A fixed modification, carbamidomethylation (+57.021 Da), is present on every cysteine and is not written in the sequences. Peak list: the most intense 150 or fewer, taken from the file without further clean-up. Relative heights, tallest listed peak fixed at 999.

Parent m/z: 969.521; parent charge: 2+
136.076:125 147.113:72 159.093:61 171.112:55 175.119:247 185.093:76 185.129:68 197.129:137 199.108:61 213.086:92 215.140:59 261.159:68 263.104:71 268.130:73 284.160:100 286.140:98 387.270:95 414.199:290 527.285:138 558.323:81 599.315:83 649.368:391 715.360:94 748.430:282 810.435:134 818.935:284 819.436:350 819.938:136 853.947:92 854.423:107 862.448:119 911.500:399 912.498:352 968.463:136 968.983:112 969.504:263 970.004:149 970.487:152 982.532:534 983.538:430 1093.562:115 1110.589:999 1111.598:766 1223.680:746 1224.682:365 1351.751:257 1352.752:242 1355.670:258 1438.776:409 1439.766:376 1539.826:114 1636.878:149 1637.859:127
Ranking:
* LTSPTSQIQAYVFDVIR (almost certain, 99%)
Modifications: none; Elemental formula: C88H140N22O27; Share of listed intensity explained: 81%; Bond coverage: 13 of 16; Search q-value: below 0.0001; From protein: Band 7 domain-containing protein (THAPSDRAFT_40630, B8C1Y2)
Peaks accounted for:
immonium Y 136.076
int PT-CO 171.112
y1 175.119
int SP 185.093
b2-H2O 197.129
int PT 199.108
b2 215.140
int FD 263.104
int TSP-H2O 268.130
b3-H2O 284.160
int TSP 286.140
y3 387.270
int PTSQ 414.199
int PTSQI 527.285
y5 649.368
b7 715.360
y6 748.430
b8-H2O 810.435
y14(2+) 818.935
y14(2+) M+1 819.436
y14(2+) M+2 819.938
y15-NH3(2+) 853.947
y15(2+) 862.448
y7 911.500
y7 M+1 912.498
y8 982.532
y8 M+1 983.538
y9-NH3 1093.562
y9 1110.589
y9 M+1 1111.598
y10 1223.680
y10 M+1 1224.682
y11 1351.751
y11 M+1 1352.752
y12 1438.776
y13 1539.826
y14 1636.878

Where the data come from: Conditions of this sample: organism: Thalassiosira pseudonana; strain: CCMP1335; material: whole cells; treatment: zinc added (no cobalt); time: log phase; medium: EDTA-buffered trace metal seawater medium. Digested with trypsin. The mass spectrometer was Q Exactive.